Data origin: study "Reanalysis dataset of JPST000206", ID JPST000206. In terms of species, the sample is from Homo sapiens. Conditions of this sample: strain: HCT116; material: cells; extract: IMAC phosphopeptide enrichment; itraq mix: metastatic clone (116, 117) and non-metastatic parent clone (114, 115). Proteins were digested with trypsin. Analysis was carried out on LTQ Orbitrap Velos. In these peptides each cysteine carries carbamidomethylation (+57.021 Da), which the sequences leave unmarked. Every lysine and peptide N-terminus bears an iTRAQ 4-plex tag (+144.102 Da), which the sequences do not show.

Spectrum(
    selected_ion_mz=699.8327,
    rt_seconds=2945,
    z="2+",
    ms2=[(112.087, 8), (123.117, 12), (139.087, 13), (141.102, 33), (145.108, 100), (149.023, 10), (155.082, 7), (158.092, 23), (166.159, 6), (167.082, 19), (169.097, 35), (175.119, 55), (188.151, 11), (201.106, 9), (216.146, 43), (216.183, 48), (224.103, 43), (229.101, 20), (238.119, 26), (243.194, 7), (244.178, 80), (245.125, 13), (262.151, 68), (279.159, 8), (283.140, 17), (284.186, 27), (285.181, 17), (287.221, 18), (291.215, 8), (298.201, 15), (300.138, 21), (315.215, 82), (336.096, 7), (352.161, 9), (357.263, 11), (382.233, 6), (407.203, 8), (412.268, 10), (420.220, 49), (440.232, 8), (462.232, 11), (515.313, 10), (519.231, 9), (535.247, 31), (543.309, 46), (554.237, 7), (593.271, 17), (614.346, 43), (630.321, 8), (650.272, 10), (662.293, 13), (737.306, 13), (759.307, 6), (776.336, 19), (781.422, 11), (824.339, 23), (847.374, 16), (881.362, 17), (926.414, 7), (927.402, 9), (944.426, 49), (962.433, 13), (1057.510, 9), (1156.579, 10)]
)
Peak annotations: 175.119 [y1+] | 262.151 [y2+] | 462.232 [y4+] | 593.271 [y5+] | 244.178 [b1+] | 357.263 [b2+] | 158.092 [y1-NH3+] | 245.125 [y2-NH3+] | 662.293 [y6-H3PO4+] | 776.336 [y7-H3PO4+] | 847.374 [y8-H3PO4+] | 944.426 [y9-H3PO4+] | 1057.510 [y10-H3PO4+] | 216.183 [a1+] | 283.140 [int. PAN] | 112.087 [immonium R-NH3] | 145.108 [tag ion]
Assignment: VLPANS[Phospho]MAESR - firm, 99%
PTMs: phosphorylation on S6 | Formula: C52[13C]3H96N16[15N]O21PS | Calculated mass: 1397.6496 Da | Share of listed intensity explained: 39% | Bonds covered: 6 of 10 | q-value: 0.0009 | Source protein: Plasma membrane calcium-transporting ATPase 4 (ATP2B4, P23634) | Position in protein: 8-18 | Precursor neutral mass: 1397.651 Da | Residues the ladder does not order: P3-S6, A8-E9